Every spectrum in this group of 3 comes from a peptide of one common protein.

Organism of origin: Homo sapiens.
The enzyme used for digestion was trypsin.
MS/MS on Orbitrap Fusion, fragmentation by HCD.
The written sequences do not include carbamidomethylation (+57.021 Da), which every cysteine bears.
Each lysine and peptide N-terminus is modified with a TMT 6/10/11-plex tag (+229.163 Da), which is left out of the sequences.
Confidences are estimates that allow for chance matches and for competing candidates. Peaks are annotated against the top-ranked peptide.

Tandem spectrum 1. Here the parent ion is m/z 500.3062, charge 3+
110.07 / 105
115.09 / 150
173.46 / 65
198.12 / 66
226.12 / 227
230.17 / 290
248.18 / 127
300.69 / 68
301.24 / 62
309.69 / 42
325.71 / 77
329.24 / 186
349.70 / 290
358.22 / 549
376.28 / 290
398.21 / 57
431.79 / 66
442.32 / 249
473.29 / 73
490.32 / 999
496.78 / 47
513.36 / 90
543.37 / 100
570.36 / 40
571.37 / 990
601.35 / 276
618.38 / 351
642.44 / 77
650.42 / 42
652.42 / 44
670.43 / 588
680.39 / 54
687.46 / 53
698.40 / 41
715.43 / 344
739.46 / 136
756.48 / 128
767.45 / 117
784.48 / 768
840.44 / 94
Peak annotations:
376.28,y1
490.32,y2
618.38,y3
309.69,y3^2
715.43,y4
358.22,y4^2
329.24,b1
442.32,b2
571.37,b3
670.43,b4
784.48,b5
473.29,y2-17
601.35,y3-17
698.40,y4-17
349.70,y4-17^2
652.42,b4-18
767.45,b5-17
301.24,a1
543.37,a3
642.44,a4
756.48,a5
198.12,int. PQ-28
226.12,int. PQ
230.17,intact tag
Rank 1: VLEVNPQNK (99%)

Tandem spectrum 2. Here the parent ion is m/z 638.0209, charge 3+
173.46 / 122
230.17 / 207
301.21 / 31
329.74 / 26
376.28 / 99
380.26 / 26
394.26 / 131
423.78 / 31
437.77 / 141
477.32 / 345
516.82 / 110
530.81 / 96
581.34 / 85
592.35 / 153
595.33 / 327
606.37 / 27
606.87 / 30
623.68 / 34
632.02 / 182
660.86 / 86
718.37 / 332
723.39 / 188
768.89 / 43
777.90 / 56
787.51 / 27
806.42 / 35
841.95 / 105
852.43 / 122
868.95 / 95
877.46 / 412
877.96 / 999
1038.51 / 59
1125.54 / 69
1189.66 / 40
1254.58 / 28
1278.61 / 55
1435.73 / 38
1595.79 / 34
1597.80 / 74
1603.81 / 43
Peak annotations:
376.28,y1
477.32,y2
592.35,y3
723.39,y4
852.43,y5
1038.51,y6
1125.54,y7
1254.58,y8
806.42,y9^2
301.21,b1
329.74,b2^2
787.51,b3
394.26,b3^2
437.77,b4^2
530.81,b5^2
1189.66,b6
595.33,b6^2
660.86,b7^2
1435.73,b8
718.37,b8^2
768.89,b9^2
632.02,parent-18^3
230.17,intact tag
Rank 1: AKESWEMDTK (99%)

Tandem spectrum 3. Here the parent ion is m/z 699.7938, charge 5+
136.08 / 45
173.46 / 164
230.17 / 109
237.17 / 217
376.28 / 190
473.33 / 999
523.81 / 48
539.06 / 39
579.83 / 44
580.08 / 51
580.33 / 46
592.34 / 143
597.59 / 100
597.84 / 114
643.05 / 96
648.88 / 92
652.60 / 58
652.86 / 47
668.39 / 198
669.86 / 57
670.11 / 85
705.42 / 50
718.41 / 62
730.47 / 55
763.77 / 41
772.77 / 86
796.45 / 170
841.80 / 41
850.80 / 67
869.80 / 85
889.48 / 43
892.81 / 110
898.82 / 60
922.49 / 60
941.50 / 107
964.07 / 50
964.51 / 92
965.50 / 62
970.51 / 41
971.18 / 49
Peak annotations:
376.28,y1
473.33,y2
237.17,y2^2
730.47,y5
523.81,b5^2
592.34,b6^2
648.88,b7^2
705.42,b8^2
964.07,b10^2
643.05,b10^3
718.41,b12^3
772.77,b13^3
796.45,b14^3
850.80,b15^3
869.80,b16^3
898.82,b17^3
922.49,b18^3
941.50,b19^3
970.51,b20^3
136.08,imm(Y)
230.17,intact tag
Rank 1: KGEICHLLCKPEYAYGSAGSLPK (99%)

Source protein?
Peptidyl-prolyl cis-trans isomerase FKBP5 (FKBP5, Q13451).

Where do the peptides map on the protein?
KGEICHLLCKPEYAYGSAGSLPK (99-121), AKESWEMDTK (253-262), VLEVNPQNK (377-385).

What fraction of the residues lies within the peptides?
Covered residues: 42/457 (9%).